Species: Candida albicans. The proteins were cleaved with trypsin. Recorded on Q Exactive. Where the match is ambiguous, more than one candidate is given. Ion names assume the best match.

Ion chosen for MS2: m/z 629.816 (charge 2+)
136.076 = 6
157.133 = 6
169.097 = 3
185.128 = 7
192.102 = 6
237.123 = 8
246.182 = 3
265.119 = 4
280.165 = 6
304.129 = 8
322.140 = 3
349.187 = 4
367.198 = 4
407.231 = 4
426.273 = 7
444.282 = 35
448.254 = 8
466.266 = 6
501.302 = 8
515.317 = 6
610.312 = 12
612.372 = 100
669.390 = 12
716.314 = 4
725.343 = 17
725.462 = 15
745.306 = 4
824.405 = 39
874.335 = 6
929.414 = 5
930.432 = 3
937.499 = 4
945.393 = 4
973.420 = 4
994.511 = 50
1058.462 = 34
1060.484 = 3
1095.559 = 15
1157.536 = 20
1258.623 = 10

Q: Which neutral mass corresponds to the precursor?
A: 1257.617 Da, found by subtracting 1.00728 from the m/z and multiplying the difference by 2.

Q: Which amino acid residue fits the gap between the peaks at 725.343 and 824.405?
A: The spacing comes out at 99.062. That corresponds to valine (V), residue mass 99.068.

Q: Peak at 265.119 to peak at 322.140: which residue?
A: Subtraction gives 57.021, which matches the residue mass of glycine (G) (57.021).

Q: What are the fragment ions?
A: 610.312 = y4; 725.343 = y5 +D; 824.405 = y6 +V; 937.499 = y7 +I; 994.511 = y8 +G; 1095.559 = y9 +T; 265.119 = b2 +YT; 322.140 = b3 +G; 304.129 = b3-H2O; 237.123 = a2; 1258.623 = precursor; 136.076 = Imm-Y

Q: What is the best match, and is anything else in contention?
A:
* YTGIVDC[Carbamidomethyl]FKR	very high

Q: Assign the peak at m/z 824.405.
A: The signal at m/z 824.405 corresponds to y6, namely the last 6 residues (VDCFKR), charge 1+.